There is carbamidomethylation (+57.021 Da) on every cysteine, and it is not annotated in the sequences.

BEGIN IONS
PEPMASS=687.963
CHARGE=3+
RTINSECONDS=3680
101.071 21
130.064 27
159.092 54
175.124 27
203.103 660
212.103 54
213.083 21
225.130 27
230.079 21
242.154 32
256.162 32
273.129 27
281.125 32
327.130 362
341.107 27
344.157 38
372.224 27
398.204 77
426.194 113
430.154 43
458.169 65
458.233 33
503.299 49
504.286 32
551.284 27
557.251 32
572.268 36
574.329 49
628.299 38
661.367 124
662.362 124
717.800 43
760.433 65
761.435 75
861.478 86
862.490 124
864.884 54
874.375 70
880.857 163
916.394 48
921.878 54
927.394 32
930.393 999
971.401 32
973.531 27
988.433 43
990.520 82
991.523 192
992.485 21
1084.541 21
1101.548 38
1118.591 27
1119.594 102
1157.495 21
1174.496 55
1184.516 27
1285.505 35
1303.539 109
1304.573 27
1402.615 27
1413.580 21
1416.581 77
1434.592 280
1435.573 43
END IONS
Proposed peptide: KKDEEEDNWEMPGGDVPS - fairly confident
Modified residues: none | Monoisotopic mass: 2060.8633 Da | Matched intensity: 59% | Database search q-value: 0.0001 | Observed mass: 2060.867 Da | Order not fixed by the main ion series: K1-D3, E4-D7, P12-D15, P17-S18
Fragment assignments: 203.103 [y2 +PS], 628.299 [y7], 372.224 [b3 +KKD], 874.375 [b7], 988.433 [b8 +N], 1174.496 [b9 +W], 1303.539 [b10 +E], 1434.592 [b11 +M], 717.800 [b11²⁺], 880.857 [b15²⁺], 930.393 [b16²⁺ +V], 1285.505 [y12-H2O], 971.401 [b8-NH3], 1157.495 [b9-NH3], 1416.581 [b11-H2O], 921.878 [b16-NH3²⁺], 212.103 [internal PGG], 230.079 [internal DN], 327.130 [internal PGGD], 159.092 [immonium W]

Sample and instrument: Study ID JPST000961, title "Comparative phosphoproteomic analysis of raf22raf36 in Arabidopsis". The sample under study is from Arabidopsis thaliana. Cleaved with trypsin. Which instrument? TripleTOF 5600.